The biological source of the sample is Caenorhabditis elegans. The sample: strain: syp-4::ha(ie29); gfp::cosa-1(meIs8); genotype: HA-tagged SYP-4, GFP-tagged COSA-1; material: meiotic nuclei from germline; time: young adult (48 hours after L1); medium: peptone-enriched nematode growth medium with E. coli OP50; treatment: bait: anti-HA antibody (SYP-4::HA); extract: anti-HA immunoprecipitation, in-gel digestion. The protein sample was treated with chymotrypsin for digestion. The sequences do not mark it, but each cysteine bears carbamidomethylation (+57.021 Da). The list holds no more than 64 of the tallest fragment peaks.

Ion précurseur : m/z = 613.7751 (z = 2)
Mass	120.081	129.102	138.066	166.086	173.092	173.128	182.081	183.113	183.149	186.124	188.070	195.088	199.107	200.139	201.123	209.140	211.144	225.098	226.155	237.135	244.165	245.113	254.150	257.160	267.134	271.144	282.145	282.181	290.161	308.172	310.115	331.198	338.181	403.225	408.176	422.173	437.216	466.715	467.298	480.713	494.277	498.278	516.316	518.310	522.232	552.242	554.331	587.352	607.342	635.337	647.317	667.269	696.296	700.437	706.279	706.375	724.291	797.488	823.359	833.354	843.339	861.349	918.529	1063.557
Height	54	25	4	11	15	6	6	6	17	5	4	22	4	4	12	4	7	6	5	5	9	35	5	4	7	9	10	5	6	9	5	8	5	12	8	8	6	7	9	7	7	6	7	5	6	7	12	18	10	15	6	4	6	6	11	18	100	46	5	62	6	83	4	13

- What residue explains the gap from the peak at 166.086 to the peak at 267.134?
  The gap equals 101.048 and corresponds to threonine (T), which has a residue mass of 101.048.

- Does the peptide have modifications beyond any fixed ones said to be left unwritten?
  Nope.

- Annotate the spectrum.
  166.086: y1
267.134: y2
195.088: b2
308.172: b3
437.216: b4
552.242: b5
724.291: b7
861.349: b8
480.713: b9^2
290.161: b3-H2O
706.279: b7-H2O
843.339: b8-H2O
422.173: b8-H2O^2
522.232: b10-H2O^2
696.296: a7
833.354: a8
173.128: int VT-CO
183.113: int VT-H2O
201.123: int VT
209.140: int HV-CO
237.135: int HV
310.115: int GDH
338.181: int HVT
120.081: immonium F

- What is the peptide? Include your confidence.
  HGLEDGDHVTF 0.99

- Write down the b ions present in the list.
  b2, b3, b4, b5, b7, b8 and b9.

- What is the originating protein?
  E1 ubiquitin-activating enzyme (uba-1, Q27481), residues 292 to 302.